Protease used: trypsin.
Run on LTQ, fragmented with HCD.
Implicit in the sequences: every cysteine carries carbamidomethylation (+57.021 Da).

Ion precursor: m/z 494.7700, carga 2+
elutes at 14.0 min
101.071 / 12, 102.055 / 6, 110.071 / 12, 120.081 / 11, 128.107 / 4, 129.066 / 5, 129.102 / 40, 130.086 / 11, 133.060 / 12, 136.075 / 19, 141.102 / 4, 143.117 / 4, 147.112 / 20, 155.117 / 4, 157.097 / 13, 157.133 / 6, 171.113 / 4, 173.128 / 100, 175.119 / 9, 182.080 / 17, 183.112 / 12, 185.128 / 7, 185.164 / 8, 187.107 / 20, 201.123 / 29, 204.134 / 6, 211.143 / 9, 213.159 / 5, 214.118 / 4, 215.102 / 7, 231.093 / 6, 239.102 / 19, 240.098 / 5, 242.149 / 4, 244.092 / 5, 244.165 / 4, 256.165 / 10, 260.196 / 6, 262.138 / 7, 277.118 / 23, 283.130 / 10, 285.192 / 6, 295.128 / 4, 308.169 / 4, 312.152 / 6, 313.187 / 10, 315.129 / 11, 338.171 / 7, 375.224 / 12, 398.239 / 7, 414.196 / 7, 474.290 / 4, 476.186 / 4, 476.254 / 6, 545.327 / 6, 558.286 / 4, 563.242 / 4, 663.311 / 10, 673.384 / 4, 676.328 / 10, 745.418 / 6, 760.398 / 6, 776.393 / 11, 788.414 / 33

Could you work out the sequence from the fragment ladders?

For precursor m/z 494.7700 and charge 2+: neutral mass 987.525 Da.

From a start of water plus a proton (19.018), the y ions read from the C-terminal end:
y1 147.112: +128.094 = K
y2 262.138: +115.026 = D
y3 375.224: +113.086 = L/I
y4 474.290: +99.066 = V
y5 545.327: +71.037 = A
y6 673.384: +128.057 = Q
y7 788.414: +115.030 = D
Remaining mass between the last y ion and MH+: 200.12 = a gap that could be L/I + S, or T + V

Result: <gap 200.12>DQAVLDK, incomplete where a mass is shown. Each L may be isoleucine.

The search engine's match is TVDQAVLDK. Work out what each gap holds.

200.12 = TV (calculated 200.116)
The whole peptide comes to 987.524 Da, against 987.525 measured.

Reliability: 0.99
Matched peaks: 147.112 (y1 +K), 262.138 (y2 +D), 375.224 (y3 +L), 474.290 (y4 +V), 545.327 (y5 +A), 673.384 (y6 +Q), 788.414 (y7 +D), 201.123 (b2 +TV), 129.102 (y1-H2O), 130.086 (y1-NH3), 183.112 (b2-H2O), 173.128 (a2), 315.129 (int. DQA), 414.196 (int. VDQA), 101.071 (imm Q)